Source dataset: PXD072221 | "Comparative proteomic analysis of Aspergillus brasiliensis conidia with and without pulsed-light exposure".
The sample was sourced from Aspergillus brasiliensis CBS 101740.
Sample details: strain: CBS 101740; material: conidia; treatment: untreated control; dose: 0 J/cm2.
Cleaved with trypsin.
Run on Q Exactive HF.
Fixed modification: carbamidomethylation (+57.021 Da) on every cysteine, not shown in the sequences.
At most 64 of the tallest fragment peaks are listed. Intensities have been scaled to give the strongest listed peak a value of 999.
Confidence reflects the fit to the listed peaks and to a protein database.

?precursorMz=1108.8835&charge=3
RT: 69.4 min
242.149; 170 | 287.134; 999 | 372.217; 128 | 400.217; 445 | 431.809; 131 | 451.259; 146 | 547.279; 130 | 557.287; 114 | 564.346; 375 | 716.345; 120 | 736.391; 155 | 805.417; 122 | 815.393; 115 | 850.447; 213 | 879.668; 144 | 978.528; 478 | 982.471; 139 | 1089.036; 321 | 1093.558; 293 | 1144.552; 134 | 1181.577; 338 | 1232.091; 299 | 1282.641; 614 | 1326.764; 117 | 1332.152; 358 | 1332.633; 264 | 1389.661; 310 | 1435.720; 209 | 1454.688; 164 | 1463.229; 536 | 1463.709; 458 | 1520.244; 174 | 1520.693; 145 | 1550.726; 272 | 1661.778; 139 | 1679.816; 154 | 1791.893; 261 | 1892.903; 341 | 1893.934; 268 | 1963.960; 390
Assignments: y3 +YIR 451.26, y4 +L 564.35, y6 +GD 736.39, y7 +N 850.45, y8 +K 978.53, y9 +D 1093.56, y12 +ENV 1435.72, y13 +D 1550.73, y15 +LQ 1791.89, y16 +T 1892.90, y17 +A 1963.96, y17^2+ 982.47, y19^2+ +NV 1089.04, y21^2+ +GQ 1181.58, y22^2+ +T 1232.09, y23^2+ +T 1282.64, y24^2+ +V 1332.15, y25^2+ +D 1389.66, y26^2+ +F 1463.23, b3 +SAQ 287.13, b4 +I 400.22, b5 +F 547.28, y14-17 1661.78, y20-17^2+ 1144.55, y26-17^2+ 1454.69, int(QI) 242.15
Top hit: SAQIFDVTTGQNVATLQDENVDKNGDLYIR
Estimated confidence: 99%
Close rivals: none in contention
Chemical formula: C142H226N40O52; Precursor mass error: +0.5 ppm; Explained intensity: 77%; Backbone bonds with an ion: 19 of 29; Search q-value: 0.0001; Species: Aspergillus brasiliensis